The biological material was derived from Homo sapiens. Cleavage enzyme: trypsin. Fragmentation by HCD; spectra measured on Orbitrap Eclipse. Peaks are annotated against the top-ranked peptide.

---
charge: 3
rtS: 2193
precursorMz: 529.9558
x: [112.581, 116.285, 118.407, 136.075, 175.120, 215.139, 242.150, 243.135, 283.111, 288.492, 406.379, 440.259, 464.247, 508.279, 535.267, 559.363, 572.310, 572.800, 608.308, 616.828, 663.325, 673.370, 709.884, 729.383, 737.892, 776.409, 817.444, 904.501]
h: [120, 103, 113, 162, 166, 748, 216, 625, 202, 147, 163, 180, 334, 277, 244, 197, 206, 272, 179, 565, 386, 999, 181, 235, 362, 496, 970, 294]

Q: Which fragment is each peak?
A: 175.12 (y1), 535.27 (y4), 663.33 (y5), 776.41 (y6), 904.50 (y7), 616.83 (y10 2+), 673.37 (y11 2+), 737.89 (y12 2+), 243.14 (b2), 508.28 (y8-NH3 2+), 572.31 (y9-H2O 2+), 572.80 (y9-NH3 2+), 608.31 (y10-NH3 2+), 729.38 (y12-NH3 2+), 215.14 (a2), 242.15 (int(LQ))

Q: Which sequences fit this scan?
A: LELAEQKLQQTMR
ID confidence: 99%

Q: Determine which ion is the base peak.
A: m/z 673.370 = y11 2+; the last 11 residues (LAEQKLQQTMR), charge 2+.

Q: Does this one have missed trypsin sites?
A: The count is 1, after K7.

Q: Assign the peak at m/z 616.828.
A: m/z 616.828 is labelled y10 2+, which refers to the last 10 residues (AEQKLQQTMR), charge 2+.